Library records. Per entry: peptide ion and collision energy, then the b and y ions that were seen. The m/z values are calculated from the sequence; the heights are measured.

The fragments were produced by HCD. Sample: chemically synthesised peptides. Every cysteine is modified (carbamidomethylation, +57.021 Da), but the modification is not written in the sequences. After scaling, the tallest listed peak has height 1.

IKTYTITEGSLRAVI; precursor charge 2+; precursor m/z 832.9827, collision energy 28
* 242.186 ... 0.645 b2
* 343.234 ... 0.261 b3
* 607.345 ... 0.163 b5
* 715.446 ... 0.459 y7
* 717.901 ... 0.136 b13^2
* 767.435 ... 0.971 b14^2
* 776.441 ... 0.684 y14^2
* 945.536 ... 1.000 y9
* 1058.620 ... 0.423 y10
* 1159.668 ... 0.674 y11
* 1322.731 ... 0.460 y12
* 1423.779 ... 0.873 y13

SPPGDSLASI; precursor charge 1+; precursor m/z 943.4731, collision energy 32
* 185.092 ... 0.667 b2
* 219.134 ... 0.035 y2
* 282.145 ... 0.133 b3
* 290.171 ... 0.022 y3
* 339.166 ... 0.070 b4
* 454.193 ... 0.463 b5
* 541.225 ... 0.269 b6
* 654.309 ... 0.514 b7
* 725.346 ... 0.666 b8
* 759.388 ... 0.500 y8
* 812.378 ... 0.171 b9
* 856.441 ... 1.000 y9

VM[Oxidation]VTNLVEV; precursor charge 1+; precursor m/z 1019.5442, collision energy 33
* 247.111 ... 1.000 b2
* 346.180 ... 0.485 b3
* 447.227 ... 0.153 b4
* 561.270 ... 0.224 b5
* 674.354 ... 0.518 b6
* 773.423 ... 0.061 b7

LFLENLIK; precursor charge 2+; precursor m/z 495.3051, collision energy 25
* 147.113 ... 0.049 y1
* 260.197 ... 0.026 y2
* 261.160 ... 0.374 b2
* 365.229 ... 0.027 y6^2
* 373.281 ... 0.008 y3
* 374.244 ... 0.026 b3
* 438.763 ... 0.054 y7^2
* 487.324 ... 0.034 y4
* 503.286 ... 0.004 b4
* 616.366 ... 0.151 y5
* 729.451 ... 1.000 y6
* 843.497 ... 0.008 b7
* 876.519 ... 0.257 y7

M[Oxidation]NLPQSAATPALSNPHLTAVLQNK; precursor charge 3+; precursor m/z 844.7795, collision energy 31
* 147.113 ... 0.131 y1
* 261.156 ... 0.140 y2
* 262.086 ... 1.000 b2
* 375.170 ... 0.817 b3
* 502.298 ... 0.121 y4
* 672.404 ... 0.053 y6
* 773.452 ... 0.156 y7
* 801.952 ... 0.264 y15^2
* 852.476 ... 0.074 y16^2
* 886.536 ... 0.060 y8
* 967.029 ... 0.093 y19^2
* 1023.595 ... 0.060 y9
* 1079.584 ... 0.160 y21^2
* 1120.647 ... 0.223 y10
* 1234.690 ... 0.053 y11
* 1321.722 ... 0.094 y12
* 1602.896 ... 0.271 y15
* 1703.944 ... 0.050 y16

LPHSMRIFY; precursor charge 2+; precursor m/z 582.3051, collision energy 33
* 182.081 ... 0.188 y1
* 211.144 ... 0.063 b2
* 329.150 ... 0.037 y2
* 348.203 ... 0.062 b3
* 361.692 ... 0.031 b6^2
* 418.234 ... 0.022 b7^2
* 435.235 ... 0.108 b4
* 477.237 ... 1.000 y7^2
* 525.763 ... 0.412 y8^2
* 598.335 ... 0.031 y4
* 722.377 ... 0.021 b6
* 729.375 ... 0.148 y5
* 816.407 ... 0.822 y6
* 835.461 ... 0.007 b7
* 953.466 ... 0.443 y7
* 1050.519 ... 0.079 y8

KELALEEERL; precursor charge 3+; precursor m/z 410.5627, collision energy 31
* 132.102 ... 0.078 y1
* 258.145 ... 0.273 b2
* 288.203 ... 0.265 y2
* 371.229 ... 0.248 b3
* 417.246 ... 0.407 y3
* 442.266 ... 0.900 b4
* 546.288 ... 1.000 y4
* 555.350 ... 0.330 b5
* 675.331 ... 0.687 y5